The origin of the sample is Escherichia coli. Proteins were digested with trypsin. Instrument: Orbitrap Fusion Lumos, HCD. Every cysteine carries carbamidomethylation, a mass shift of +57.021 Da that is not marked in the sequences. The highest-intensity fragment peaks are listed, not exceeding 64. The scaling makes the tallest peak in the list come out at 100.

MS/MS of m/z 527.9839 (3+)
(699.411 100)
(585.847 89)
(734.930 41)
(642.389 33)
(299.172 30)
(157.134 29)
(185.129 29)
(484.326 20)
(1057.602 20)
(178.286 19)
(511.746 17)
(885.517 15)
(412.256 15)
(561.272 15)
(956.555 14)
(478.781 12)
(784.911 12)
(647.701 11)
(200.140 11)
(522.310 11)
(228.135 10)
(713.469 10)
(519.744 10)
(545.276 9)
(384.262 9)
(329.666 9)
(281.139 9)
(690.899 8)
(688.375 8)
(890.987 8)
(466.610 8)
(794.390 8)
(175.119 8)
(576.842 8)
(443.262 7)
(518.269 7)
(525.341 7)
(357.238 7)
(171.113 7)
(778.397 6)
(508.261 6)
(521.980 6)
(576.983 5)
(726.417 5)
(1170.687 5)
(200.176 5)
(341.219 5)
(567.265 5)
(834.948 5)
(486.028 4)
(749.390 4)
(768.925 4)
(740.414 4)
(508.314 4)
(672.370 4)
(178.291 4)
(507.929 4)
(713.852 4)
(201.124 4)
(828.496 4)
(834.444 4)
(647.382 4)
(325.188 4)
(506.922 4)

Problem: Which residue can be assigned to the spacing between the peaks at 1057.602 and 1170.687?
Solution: The residue matching the gap of 113.085 is leucine or isoleucine (L/I), residue mass 113.084.

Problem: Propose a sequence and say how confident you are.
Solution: LANLLTAGDTKPVLR [confident, 99%]

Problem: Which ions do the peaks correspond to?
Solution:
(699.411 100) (y13 2+)
(585.847 89) (y11 2+)
(734.930 41) (y14 2+)
(642.389 33) (y12 2+)
(299.172 30) (b3)
(157.134 29) (a2)
(185.129 29) (b2)
(484.326 20) (y4)
(1057.602 20) (y10)
(178.286 19) (?)
(511.746 17) (?)
(885.517 15) (y8)
(412.256 15) (b4)
(561.272 15) (?)
(956.555 14) (y9)
(478.781 12) (y9 2+)
(784.911 12) (?)
(647.701 11) (?)
(200.140 11) (int. NL-CO)
(522.310 11) (prec-NH3 3+)
(228.135 10) (int. NL)
(713.469 10) (y6)
(519.744 10) (?)
(545.276 9) (?)
(384.262 9) (a4)
(329.666 9) (?)
(281.139 9) (?)
(690.899 8) (y13-NH3 2+)
(688.375 8) (?)
(890.987 8) (?)
(466.610 8) (y13 3+)
(794.390 8) (?)
(175.119 8) (y1)
(576.842 8) (y11-H2O 2+)
(443.262 7) (y8 2+)
(518.269 7) (?)
(525.341 7) (b5)
(357.238 7) (y6 2+)
(171.113 7) (?)
(778.397 6) (?)
(508.261 6) (?)
(521.980 6) (prec-H2O 3+)
(576.983 5) (?)
(726.417 5) (y14-NH3 2+)
(1170.687 5) (y11)
(200.176 5) (?)
(341.219 5) (int. NLL)
(567.265 5) (?)
(834.948 5) (?)
(486.028 4) (?)
(749.390 4) (?)
(768.925 4) (?)
(740.414 4) (?)
(508.314 4) (b5-NH3)
(672.370 4) (?)
(178.291 4) (?)
(507.929 4) (?)
(713.852 4) (?)
(201.124 4) (?)
(828.496 4) (y7)
(834.444 4) (?)
(647.382 4) (?)
(325.188 4) (?)
(506.922 4) (?)